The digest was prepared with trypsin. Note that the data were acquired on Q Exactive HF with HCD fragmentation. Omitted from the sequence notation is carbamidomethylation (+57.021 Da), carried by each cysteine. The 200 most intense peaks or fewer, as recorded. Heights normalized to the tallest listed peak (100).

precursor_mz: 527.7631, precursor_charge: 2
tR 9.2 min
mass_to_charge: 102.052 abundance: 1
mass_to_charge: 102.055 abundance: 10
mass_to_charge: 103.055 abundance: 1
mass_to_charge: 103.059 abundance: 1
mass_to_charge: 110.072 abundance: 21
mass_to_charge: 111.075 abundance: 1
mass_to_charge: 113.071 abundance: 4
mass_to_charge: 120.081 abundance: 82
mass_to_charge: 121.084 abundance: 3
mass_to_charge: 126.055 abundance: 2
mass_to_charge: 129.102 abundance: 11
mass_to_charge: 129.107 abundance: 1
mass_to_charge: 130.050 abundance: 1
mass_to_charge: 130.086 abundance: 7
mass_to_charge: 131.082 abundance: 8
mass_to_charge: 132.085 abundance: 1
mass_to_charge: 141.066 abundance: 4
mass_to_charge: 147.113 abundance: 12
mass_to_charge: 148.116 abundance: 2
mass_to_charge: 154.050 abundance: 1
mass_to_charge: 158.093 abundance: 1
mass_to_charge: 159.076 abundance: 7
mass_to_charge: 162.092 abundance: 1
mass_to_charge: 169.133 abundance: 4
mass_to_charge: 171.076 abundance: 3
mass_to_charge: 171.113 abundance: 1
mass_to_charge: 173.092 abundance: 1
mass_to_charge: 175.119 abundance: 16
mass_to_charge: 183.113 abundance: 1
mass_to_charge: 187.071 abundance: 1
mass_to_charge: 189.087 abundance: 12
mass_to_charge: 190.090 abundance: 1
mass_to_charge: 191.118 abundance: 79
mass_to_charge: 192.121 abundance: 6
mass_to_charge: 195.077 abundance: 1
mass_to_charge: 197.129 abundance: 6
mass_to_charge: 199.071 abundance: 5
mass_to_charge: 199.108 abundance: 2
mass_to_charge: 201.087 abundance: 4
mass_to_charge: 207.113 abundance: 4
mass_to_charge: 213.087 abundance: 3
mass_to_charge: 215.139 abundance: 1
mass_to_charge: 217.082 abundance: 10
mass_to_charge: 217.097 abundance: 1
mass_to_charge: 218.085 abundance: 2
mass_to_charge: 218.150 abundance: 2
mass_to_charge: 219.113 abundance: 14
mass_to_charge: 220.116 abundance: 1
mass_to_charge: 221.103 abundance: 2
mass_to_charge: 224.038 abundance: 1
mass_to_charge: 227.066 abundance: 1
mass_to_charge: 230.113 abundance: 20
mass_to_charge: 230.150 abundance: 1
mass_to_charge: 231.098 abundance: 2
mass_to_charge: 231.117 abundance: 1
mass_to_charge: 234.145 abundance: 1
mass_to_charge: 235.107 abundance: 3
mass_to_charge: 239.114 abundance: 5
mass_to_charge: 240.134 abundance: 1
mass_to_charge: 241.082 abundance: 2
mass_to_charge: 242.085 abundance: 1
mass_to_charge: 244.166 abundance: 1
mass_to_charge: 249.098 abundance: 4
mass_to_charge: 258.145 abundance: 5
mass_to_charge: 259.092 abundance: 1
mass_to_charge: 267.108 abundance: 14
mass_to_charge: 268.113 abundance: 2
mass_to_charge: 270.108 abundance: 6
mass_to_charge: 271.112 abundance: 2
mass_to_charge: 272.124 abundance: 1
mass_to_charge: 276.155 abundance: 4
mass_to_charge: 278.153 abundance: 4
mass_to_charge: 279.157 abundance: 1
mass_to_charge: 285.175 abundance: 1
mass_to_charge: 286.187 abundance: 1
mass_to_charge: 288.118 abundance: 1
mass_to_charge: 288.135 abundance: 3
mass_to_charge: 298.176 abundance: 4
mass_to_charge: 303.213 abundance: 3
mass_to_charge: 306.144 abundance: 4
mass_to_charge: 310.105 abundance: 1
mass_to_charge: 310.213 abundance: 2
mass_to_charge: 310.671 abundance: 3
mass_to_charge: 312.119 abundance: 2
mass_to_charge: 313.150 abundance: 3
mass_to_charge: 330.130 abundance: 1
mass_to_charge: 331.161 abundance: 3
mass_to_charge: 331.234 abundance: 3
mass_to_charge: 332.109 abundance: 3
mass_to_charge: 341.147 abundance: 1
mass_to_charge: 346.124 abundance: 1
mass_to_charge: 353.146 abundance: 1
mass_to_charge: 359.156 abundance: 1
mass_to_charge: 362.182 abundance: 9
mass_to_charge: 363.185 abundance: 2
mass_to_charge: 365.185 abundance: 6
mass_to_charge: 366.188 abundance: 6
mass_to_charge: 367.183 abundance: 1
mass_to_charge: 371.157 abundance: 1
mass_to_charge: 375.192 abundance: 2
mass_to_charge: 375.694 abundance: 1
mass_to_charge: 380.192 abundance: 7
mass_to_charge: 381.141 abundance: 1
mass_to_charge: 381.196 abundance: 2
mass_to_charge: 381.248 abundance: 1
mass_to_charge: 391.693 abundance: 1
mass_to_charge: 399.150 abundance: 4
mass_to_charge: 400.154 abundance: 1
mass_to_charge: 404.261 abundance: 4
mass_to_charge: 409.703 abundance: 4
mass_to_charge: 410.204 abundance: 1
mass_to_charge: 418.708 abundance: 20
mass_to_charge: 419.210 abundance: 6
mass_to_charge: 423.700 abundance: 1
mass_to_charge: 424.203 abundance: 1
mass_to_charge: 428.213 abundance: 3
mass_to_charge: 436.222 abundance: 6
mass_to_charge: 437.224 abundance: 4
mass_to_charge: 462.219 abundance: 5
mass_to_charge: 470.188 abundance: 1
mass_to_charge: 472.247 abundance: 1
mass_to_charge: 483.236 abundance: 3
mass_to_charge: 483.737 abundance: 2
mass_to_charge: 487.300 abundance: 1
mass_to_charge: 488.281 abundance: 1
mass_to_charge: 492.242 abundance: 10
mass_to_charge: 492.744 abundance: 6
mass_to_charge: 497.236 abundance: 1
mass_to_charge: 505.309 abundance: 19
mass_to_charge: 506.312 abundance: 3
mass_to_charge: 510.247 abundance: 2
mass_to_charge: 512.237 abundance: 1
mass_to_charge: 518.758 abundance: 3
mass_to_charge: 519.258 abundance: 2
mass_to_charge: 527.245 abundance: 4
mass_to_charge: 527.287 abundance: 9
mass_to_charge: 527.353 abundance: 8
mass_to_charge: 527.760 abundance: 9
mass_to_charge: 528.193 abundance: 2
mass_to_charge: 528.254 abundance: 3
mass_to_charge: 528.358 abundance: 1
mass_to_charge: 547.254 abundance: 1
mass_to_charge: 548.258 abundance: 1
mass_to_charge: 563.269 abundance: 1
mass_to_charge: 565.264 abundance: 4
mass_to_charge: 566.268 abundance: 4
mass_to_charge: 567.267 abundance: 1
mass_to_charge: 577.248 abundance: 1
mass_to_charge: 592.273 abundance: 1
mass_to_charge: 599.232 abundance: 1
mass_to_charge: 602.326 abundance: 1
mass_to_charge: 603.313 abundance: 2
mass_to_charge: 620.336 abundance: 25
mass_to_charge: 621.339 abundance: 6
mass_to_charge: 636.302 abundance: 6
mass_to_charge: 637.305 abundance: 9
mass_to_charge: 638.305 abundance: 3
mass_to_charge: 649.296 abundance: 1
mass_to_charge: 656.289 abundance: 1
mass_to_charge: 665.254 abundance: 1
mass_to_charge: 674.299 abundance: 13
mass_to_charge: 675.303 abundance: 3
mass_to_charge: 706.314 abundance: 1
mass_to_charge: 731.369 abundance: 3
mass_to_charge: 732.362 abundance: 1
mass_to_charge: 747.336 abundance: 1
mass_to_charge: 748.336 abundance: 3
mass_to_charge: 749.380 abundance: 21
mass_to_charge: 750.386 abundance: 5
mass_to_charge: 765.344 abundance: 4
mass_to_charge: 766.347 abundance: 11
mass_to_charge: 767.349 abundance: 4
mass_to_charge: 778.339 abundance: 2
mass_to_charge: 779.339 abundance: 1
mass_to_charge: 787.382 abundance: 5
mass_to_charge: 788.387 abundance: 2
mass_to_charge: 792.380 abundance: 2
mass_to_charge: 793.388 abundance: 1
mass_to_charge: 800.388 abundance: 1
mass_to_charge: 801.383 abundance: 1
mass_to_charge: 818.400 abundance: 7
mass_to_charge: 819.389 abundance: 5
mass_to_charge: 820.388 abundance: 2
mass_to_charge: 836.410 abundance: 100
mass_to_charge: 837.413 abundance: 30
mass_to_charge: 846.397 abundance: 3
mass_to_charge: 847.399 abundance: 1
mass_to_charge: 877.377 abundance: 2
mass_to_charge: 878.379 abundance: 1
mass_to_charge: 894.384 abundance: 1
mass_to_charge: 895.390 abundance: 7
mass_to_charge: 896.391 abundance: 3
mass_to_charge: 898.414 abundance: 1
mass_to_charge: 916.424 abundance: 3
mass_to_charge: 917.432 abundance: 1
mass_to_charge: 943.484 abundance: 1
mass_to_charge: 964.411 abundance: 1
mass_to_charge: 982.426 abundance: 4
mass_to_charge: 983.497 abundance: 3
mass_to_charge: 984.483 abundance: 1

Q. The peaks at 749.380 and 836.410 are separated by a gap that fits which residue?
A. The gap equals 87.030 and corresponds to serine (S), which has a residue mass of 87.032.

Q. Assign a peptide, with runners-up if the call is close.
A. AFSEDTTKR
Match confidence: 99%

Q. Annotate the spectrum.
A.
  102.055 E immonium
  103.059 E immonium 13C
  120.081 F immonium
  121.084 F immonium 13C
  158.093 y1-NH3
  175.119 y1
  189.087 int(SE-CO)
  190.090 int(SE-CO) 13C
  191.118 a2
  192.121 a2 13C
  199.071 int(SE-H2O)
  207.113 int(FS-CO)
  217.082 int(SE)
  217.097 int(FS-H2O)
  218.085 int(SE) 13C
  219.113 b2
  220.116 b2 13C
  230.150 int(TK)
  235.107 int(FS)
  278.153 a3
  279.157 a3 13C
  286.187 y2-NH3
  288.135 b3-H2O
  303.213 y2
  306.144 b3
  310.671 y5^2
  332.109 int(SED)
  346.124 int(EDT)
  366.188 y6-H2O^2
  375.192 y6^2
  375.694 y6^2 13C
  404.261 y3
  409.703 y7-H2O^2
  410.204 y7-H2O^2 13C
  418.708 y7^2
  419.210 y7^2 13C
  483.236 y8-H2O^2
  483.737 y8-H2O^2 13C
  487.300 y4-H2O
  488.281 y4-NH3
  492.242 y8^2
  492.744 y8^2 13C
  505.309 y4
  506.312 y4 13C
  518.758 p-H2O^2
  519.258 p-H2O^2 13C
  527.760 p^2
  602.326 y5-H2O
  603.313 y5-NH3
  620.336 y5
  621.339 y5 13C
  731.369 y6-H2O
  749.380 y6
  750.386 y6 13C
  818.400 y7-H2O
  819.389 y7-NH3
  820.388 y7-NH3 13C
  836.410 y7
  837.413 y7 13C

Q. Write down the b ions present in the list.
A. b2 and b3.